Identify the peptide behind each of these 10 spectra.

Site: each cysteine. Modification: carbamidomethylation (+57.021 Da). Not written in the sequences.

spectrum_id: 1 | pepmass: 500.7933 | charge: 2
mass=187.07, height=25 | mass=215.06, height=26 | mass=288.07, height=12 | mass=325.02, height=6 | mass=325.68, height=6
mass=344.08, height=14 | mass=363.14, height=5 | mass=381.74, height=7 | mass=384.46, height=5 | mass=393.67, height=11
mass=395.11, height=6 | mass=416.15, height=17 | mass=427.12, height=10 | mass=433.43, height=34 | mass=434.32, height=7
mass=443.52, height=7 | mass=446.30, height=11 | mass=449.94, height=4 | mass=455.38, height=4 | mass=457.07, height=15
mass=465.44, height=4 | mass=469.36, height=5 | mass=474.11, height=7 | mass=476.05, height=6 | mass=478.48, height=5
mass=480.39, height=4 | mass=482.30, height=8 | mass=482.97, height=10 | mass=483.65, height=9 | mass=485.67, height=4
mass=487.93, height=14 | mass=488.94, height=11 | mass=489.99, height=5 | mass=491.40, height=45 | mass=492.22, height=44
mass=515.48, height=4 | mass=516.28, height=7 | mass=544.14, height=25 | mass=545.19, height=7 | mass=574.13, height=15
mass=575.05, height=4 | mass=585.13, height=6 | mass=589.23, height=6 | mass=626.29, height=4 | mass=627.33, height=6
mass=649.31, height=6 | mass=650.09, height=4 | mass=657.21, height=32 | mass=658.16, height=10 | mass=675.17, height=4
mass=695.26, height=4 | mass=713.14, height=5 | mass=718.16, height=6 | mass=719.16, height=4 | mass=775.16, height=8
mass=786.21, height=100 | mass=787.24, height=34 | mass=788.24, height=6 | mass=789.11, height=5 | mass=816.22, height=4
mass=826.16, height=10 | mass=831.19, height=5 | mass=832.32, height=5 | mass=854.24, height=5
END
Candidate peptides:
  TLELQQLR 0.99
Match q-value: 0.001
Protein: Lipoxygenase (KP509_04G079300, A0A8T2UUN2)
Residues the ladder does not order: T1-L2
Ions assigned:
y6: 786.21
precursor-H2O++: 491.40
y6 isotope: 787.24
y5: 657.21
b2: 215.06
y4: 544.14
a2: 187.07
y3: 416.15
b4: 457.07
b3: 344.08
y2: 288.07
y6++: 393.67
y5 isotope: 658.16
b7: 826.16
y4 isotope: 545.19
b5: 585.13
b6: 713.14
b6-H2O: 695.26

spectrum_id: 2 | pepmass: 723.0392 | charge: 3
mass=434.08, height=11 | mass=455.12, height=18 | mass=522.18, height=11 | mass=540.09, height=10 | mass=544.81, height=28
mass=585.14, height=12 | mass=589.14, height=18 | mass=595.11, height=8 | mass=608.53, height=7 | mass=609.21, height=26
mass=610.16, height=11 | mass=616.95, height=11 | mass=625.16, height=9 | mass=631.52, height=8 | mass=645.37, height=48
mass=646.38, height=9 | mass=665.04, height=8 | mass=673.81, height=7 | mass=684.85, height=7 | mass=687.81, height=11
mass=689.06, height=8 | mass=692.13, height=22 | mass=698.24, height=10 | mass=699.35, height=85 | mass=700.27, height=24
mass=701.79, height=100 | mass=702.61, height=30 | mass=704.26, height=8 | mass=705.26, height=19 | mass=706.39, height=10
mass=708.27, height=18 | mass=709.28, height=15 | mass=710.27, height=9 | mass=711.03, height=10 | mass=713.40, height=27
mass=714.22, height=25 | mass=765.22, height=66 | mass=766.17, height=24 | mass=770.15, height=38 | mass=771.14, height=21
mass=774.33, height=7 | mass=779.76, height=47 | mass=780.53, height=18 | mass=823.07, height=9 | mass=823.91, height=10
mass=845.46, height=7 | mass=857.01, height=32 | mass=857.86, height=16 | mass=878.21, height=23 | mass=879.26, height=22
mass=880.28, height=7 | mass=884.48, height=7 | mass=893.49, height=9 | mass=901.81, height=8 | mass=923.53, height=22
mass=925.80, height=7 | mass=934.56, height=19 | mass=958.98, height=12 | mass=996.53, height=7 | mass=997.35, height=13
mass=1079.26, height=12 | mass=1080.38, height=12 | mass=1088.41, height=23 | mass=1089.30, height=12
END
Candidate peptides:
  FHAVPM[+15.9949]APPDPILGVSEAFR 0.99
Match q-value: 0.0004
Protein: Aspartate aminotransferase (KP509_20G012700, A0A8T2SEZ2)
Residues the ladder does not order: F1-V4, P5-A7, P9-D10, P11-I12, E17-A18, F19-R20
Ions assigned:
b13++: 701.79
y13++ or b6: 699.35
y7: 765.22
b12++: 645.37
b15++: 779.76
b7: 770.15
y16++: 857.01
y10++: 544.81
y5: 609.21
y7 isotope: 766.17
y10: 1088.41
y8: 878.21
b18++: 923.53
b7 isotope: 771.14
b4: 455.12
y6: 708.27
y10 isotope: 1089.30
b10: 1079.26
y5 isotope: 610.16
b8++: 434.08
y4: 522.18
b10++: 540.09

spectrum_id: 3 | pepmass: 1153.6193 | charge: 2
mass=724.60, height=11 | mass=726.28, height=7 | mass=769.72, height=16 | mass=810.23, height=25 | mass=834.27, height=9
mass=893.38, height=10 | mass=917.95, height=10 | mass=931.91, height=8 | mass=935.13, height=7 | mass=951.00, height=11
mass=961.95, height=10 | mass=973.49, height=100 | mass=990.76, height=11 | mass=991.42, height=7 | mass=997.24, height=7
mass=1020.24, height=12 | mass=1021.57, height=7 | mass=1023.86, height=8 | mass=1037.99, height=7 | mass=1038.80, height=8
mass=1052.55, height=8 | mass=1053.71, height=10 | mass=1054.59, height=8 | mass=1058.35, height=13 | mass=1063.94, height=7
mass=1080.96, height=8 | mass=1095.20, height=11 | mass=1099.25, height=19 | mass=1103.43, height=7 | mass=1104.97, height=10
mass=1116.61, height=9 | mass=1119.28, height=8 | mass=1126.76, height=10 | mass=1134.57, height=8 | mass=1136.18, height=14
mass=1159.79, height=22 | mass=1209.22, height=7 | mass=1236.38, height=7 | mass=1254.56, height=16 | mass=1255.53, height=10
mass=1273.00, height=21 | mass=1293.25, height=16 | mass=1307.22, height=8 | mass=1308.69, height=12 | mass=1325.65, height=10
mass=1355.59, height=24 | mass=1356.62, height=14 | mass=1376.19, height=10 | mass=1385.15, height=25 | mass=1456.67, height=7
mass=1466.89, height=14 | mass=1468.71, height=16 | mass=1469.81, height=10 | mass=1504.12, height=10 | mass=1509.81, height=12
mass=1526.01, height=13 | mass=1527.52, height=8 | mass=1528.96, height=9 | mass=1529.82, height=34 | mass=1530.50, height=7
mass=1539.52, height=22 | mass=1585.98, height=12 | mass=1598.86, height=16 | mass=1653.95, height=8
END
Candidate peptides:
  ALLQDIAIITGAEFIASDLGM[+15.9949]K 0.90
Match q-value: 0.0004
Protein: RuBisCO large subunit-binding protein subunit alpha (KP509_10G077900, A0A8T2U0W5)
Residues the ladder does not order: A1-I8, G11-A12, I15-K22
Ions assigned:
y13: 1355.59
y14: 1468.71
y12: 1254.56
y13 isotope: 1356.62
y12 isotope: 1255.53
y10: 1126.76
y14 isotope: 1469.81
b10: 1052.55
y18-H2O++: 931.91
y9: 997.24
b14: 1456.67
y12-H2O: 1236.38

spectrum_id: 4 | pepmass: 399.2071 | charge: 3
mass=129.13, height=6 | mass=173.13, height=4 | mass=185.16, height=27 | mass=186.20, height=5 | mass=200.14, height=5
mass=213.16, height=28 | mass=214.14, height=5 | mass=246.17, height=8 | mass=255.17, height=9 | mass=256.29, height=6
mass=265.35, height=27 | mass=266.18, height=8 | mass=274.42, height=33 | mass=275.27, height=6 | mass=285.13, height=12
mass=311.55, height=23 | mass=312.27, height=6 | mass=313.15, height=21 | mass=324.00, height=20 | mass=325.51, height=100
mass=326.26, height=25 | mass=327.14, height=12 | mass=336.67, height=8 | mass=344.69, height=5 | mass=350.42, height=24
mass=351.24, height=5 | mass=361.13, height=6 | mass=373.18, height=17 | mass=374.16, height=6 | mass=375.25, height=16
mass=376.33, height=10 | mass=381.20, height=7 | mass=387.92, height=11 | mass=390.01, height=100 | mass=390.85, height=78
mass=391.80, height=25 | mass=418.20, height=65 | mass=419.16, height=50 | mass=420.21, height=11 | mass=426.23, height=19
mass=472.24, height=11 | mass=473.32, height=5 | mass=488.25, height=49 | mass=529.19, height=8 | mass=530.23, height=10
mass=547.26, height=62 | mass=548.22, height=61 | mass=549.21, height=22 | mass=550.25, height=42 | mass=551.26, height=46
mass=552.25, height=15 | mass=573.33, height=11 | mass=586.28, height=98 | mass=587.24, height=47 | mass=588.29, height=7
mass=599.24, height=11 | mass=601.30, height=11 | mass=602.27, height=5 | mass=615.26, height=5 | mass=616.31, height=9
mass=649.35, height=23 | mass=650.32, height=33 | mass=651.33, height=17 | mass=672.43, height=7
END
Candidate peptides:
  AHLEVVEGDAR 0.99
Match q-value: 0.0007
Protein: Phosphoadenosine phosphosulphate reductase domain-containing protein (KP509_13G069400, A0A8T2TIT6)
Residues the ladder does not order: A1-E4, A10-R11
Ions assigned:
b6++: 325.51
b7++: 390.01
y4: 418.20
y5: 547.26
b5: 550.25
y5++: 274.42
b6: 649.35
y6++: 324.00
y7++: 373.18
y2: 246.17
y5-H2O: 529.19
y3: 361.13

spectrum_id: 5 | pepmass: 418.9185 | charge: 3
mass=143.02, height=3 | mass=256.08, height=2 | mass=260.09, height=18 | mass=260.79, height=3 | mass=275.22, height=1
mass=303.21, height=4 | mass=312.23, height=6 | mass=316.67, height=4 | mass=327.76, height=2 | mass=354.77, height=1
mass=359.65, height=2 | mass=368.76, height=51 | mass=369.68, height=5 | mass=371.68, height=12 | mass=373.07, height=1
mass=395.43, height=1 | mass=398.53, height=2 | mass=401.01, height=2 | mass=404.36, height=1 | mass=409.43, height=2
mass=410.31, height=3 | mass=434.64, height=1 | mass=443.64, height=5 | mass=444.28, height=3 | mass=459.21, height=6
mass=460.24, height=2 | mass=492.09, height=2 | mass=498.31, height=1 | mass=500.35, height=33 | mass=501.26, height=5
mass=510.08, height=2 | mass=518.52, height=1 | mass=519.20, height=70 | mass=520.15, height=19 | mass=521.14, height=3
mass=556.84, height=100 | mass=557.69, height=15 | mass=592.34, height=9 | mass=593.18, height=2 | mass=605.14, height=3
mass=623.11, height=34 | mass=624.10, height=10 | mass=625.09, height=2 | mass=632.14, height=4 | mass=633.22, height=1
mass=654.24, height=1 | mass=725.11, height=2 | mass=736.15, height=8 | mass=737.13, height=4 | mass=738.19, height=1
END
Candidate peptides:
  AAILENLAPSKK 0.99
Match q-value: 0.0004
Protein: peptidylprolyl isomerase (KP509_32G007000, A0A8T2QSX5)
Residues the ladder does not order: E5-A8, P9-K12
Ions assigned:
y10++: 556.84
y9++: 500.35
y10+++: 371.68
y11++: 592.34
y4: 459.21
y8++: 443.64
b2: 143.02
b3: 256.08
y4 isotope: 460.24

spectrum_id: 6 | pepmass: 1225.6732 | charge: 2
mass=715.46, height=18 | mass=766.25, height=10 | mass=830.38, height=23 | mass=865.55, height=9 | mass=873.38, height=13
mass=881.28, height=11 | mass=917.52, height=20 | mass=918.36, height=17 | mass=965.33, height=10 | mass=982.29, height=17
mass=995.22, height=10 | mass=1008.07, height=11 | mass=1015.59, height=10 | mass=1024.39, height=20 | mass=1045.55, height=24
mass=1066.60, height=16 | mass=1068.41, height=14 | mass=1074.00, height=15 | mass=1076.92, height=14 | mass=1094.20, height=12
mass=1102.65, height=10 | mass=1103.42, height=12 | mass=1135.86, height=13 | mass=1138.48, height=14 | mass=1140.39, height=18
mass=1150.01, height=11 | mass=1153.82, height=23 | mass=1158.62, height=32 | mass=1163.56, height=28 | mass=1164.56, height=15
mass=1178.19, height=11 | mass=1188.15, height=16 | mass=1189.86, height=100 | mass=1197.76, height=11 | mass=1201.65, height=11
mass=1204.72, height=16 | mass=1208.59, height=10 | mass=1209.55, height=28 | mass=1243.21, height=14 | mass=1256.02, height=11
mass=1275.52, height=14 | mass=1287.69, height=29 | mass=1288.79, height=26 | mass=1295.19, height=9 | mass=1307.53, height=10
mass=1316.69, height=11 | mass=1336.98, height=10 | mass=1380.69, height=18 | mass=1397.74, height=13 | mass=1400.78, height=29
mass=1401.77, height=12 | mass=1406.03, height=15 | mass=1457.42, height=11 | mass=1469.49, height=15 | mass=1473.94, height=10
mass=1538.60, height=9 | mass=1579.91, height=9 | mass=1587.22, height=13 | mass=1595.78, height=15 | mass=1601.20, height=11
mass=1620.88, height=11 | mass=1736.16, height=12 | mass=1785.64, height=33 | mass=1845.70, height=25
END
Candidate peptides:
  NLAPILEEVAIELQSDPSVTIAK 0.90
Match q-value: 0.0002
Residues the ladder does not order: N1-A10, P17-K23
Ions assigned:
y11: 1158.62
y13: 1400.78
y12: 1287.69
b11: 1163.56
y12 isotope: 1288.79
y10: 1045.55
y8: 830.38
y9: 917.52
y7: 715.46
b11 isotope: 1164.56
y13 isotope: 1401.77
b15: 1620.88

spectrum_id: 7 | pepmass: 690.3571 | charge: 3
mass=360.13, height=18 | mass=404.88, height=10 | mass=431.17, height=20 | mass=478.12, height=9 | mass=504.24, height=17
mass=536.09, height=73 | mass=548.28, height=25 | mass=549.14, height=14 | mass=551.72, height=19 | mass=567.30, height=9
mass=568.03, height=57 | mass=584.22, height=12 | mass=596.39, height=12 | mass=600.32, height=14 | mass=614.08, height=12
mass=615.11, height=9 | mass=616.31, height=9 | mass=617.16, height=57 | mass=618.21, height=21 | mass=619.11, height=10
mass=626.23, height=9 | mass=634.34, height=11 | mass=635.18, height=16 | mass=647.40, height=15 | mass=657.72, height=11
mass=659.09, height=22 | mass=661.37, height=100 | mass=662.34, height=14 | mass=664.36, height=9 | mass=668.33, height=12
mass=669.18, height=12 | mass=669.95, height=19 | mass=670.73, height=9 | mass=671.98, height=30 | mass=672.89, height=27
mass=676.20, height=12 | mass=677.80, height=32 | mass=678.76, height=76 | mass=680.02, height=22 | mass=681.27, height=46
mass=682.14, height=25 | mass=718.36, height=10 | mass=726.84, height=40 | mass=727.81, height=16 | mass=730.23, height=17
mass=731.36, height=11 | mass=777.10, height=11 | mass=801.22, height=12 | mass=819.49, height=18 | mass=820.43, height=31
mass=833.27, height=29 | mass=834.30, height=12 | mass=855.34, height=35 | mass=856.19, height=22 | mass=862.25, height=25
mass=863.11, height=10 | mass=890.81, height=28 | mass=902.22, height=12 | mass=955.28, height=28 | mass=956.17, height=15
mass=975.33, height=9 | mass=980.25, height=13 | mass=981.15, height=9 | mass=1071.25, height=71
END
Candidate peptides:
  VPTGAGLGGGSGNAATALWAANR 0.90
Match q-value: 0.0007
Protein: 4-(cytidine 5'-diphospho)-2-C-methyl-D-erythritol kinase (KP509_20G004600, A0A8T2SEP5)
Residues the ladder does not order: V1-L7, G8-A15, T16-A17, A21-R23
Ions assigned:
b17-H2O++: 661.37
y5: 617.16
b18++: 726.84
b20++: 855.34
y5 isotope: 618.21
y4: 431.17
y3: 360.13
y6: 730.23
b15++: 584.22
b7: 596.39

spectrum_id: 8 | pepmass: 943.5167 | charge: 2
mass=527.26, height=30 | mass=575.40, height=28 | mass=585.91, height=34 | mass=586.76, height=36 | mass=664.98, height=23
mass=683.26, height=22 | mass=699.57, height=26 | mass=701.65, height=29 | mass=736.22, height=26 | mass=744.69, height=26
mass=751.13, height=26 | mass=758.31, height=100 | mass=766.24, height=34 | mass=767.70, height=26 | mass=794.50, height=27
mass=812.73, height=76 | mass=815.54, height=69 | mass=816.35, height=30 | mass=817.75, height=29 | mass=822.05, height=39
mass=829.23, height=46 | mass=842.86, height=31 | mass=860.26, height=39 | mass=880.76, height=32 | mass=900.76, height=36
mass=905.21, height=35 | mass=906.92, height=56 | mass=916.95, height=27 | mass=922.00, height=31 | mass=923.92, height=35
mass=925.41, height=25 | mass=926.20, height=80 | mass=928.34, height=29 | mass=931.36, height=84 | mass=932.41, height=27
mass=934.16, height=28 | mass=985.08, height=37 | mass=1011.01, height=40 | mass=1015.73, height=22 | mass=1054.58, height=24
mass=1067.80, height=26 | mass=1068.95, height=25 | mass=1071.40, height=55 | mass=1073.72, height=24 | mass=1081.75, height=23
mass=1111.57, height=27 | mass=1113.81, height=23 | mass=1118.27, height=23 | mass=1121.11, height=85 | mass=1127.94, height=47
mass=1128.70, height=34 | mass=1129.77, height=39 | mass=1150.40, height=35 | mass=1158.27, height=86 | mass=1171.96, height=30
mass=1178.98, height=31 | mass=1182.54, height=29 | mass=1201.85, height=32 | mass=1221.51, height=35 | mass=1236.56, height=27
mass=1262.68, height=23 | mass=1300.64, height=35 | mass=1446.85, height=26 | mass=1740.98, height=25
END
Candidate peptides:
  NLLVLFEEIGGDPTQIK 0.90
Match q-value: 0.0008
Protein: Beta-galactosidase (KP509_37G026600, A0A8T2Q7H1)
Residues the ladder does not order: N1-V4, L5-E7, G11-D12, P13-K17
Ions assigned:
y7: 758.31
y8: 815.54
b9: 1071.40
b7: 829.23
b12: 1300.64
y8 isotope: 816.35
y9: 928.34
b10-NH3: 1111.57
y13: 1446.85
b9-NH3: 1054.58
b6-NH3 or y6-H2O: 683.26

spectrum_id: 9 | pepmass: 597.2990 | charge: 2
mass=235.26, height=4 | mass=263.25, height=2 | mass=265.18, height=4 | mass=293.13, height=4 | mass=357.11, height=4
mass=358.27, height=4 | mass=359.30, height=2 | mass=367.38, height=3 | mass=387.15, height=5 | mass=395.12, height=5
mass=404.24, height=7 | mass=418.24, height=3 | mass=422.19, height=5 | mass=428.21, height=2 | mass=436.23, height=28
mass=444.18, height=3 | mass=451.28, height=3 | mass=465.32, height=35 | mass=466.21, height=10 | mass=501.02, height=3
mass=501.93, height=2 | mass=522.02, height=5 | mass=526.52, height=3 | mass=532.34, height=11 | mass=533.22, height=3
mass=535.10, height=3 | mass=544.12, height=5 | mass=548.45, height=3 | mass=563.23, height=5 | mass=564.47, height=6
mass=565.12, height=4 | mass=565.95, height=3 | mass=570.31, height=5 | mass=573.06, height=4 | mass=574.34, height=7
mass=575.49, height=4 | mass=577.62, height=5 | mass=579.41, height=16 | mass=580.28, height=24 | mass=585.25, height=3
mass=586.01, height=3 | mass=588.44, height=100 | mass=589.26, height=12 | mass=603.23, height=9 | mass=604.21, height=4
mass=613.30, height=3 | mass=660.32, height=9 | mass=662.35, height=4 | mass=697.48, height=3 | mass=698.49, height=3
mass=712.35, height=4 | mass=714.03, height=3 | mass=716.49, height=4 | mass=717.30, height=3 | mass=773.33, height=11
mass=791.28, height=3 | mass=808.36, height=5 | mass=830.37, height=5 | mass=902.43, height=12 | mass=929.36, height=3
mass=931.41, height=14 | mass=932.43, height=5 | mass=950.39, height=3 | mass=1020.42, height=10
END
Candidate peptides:
  VYTNIANNER 0.99
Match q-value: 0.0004
Residues the ladder does not order: V1-Y2, N4-I5, N8-R10
Ions assigned:
precursor-H2O++: 588.44
y8: 931.41
y4: 532.34
y5: 603.23
b5-NH3: 574.34
y7: 830.37
y8 isotope: 932.43
y5 isotope: 604.21
b6: 662.35
a2: 235.26
y5-H2O: 585.25
y4 isotope: 533.22
y3: 418.24
b2: 263.25

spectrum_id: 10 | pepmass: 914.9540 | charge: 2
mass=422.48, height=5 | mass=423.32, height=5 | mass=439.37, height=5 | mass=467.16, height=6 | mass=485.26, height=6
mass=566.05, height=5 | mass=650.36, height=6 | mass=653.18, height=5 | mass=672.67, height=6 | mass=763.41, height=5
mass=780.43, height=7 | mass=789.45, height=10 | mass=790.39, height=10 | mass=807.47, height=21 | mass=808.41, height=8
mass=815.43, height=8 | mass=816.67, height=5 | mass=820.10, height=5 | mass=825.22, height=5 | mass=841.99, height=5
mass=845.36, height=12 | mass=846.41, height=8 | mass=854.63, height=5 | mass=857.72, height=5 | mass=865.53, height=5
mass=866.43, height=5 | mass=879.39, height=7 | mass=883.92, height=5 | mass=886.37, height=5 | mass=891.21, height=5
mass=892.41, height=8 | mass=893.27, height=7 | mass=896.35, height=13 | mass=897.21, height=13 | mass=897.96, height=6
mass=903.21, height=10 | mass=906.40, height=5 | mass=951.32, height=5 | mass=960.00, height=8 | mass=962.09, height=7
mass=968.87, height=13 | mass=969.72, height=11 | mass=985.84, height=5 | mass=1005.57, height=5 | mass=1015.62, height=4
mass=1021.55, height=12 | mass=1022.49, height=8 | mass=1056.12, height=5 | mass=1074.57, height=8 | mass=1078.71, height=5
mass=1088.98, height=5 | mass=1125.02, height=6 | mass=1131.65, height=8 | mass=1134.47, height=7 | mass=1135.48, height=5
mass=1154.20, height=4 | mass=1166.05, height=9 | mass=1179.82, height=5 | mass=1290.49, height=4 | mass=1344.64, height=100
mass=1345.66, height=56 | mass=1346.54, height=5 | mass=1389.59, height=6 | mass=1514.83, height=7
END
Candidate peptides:
  EGQGLPLLEELMQDEK 0.90
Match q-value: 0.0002
Protein: Caffeoyl-CoA O-methyltransferase (KP509_20G047900, A0A8T2SIL4)
Residues the ladder does not order: E1-Q3, G4-L5, P6-L7, M12-K16
Ions assigned:
y11: 1344.64
y11 isotope: 1345.66
y8: 1021.55
y7: 892.41
y8 isotope: 1022.49
b8: 808.41
y13: 1514.83
y9: 1134.47
a8: 780.43
b5-H2O: 467.16
y5: 650.36
b5: 485.26
y9 isotope: 1135.48
y6: 763.41

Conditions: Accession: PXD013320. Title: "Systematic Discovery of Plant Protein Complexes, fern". The origin of the sample is Ceratopteris richardii. The proteins had been digested by trypsin. These spectra were measured on Orbitrap Fusion. Fragment tolerance: 0.5 m/z.